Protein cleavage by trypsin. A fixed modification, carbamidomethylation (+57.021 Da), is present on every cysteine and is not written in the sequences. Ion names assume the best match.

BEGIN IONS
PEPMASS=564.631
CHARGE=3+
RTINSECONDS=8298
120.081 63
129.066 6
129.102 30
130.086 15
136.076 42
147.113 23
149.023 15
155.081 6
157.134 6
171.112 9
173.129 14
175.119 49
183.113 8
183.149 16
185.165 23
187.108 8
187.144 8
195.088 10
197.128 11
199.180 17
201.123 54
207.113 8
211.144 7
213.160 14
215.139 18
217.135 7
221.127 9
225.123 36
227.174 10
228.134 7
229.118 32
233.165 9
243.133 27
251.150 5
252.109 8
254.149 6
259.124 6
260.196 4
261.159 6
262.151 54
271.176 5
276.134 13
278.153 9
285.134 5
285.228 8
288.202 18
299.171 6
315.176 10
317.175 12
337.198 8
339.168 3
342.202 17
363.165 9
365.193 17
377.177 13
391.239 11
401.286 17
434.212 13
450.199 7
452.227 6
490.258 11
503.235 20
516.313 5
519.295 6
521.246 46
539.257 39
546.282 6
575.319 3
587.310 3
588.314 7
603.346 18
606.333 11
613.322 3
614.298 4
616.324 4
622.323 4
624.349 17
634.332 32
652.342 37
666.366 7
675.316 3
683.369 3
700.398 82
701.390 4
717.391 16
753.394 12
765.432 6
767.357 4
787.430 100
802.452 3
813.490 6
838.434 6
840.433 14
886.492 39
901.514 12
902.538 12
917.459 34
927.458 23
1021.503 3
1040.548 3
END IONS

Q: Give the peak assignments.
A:
m/z 120.081: imm. F
m/z 521.246: b6-H2O+
m/z 539.257: b6+
m/z 652.342: b7+
m/z 634.332: b7-H2O+
m/z 129.102: y1-H2O+
m/z 147.113: y1+
m/z 927.458: y8+
m/z 624.349: a7+
m/z 365.193: b4+
m/z 130.086: y1-NH3+
m/z 840.433: y7+
m/z 434.212: b5-H2O+
m/z 753.394: y6+
m/z 391.239: y3+
m/z 195.088: b2+
m/z 363.165: int(SFQ)
m/z 278.153: y2+
m/z 337.198: a4+
m/z 252.109: b3+
m/z 666.366: y5+
m/z 228.134: int(GGI)
m/z 450.199: int(SSFQ)
m/z 452.227: b5+
m/z 765.432: b8+
m/z 519.295: y4+
m/z 1040.548: y9+

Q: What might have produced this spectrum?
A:
#1 HGGISSILSSSFQIMK (99%)

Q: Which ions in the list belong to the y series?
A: y1, y2, y3, y4, y5, y6, y7, y8 and y9.

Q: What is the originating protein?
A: Serpin, putative (A0A3Q0KGR1), residues 253 to 268.

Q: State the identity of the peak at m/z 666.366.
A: The peak at m/z 666.366 is assigned to y5+, which represents the last 5 residues (FQIMK), charge 1+.